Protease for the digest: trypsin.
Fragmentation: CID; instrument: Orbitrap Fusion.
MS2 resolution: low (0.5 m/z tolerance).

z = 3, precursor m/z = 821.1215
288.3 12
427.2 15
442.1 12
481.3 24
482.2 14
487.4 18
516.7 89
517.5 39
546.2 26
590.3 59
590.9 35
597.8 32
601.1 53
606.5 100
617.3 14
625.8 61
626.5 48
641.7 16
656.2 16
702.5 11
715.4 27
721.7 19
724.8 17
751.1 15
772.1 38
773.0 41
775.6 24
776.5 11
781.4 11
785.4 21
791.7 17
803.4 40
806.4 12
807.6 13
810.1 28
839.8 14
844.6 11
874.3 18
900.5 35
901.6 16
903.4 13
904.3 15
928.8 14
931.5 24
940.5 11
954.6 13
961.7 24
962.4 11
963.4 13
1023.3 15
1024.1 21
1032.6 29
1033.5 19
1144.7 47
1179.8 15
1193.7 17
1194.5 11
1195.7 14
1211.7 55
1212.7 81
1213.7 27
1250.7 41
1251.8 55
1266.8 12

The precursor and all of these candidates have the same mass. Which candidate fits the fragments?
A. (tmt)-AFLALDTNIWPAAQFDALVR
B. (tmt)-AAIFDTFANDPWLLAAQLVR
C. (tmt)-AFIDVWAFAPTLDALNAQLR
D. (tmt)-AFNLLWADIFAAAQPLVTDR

(tmt)-AFIDVWAFAPTLDALNAQLR, option C. Matched b and y ions: 2 for A, 3 for B, 15 for C and 0 for D.

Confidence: 99%
Fragment assignments: 606.5 [y11^2+], 1211.7 [y11], 1250.7 [b9], 900.5 [y8], 1032.6 [b7], 715.4 [y13^2+], 931.5 [b15^2+], 775.6 [b5], 785.4 [y7], 1033.5 [b7 13C], 487.4 [y4], 1193.7 [y11-H2O], 901.6 [y8 13C], 641.7 [y12^2+], 751.1 [y14^2+], 288.3 [y2], 781.4 [b12^2+], 776.5 [b5 13C], 1194.5 [y11-H2O 13C]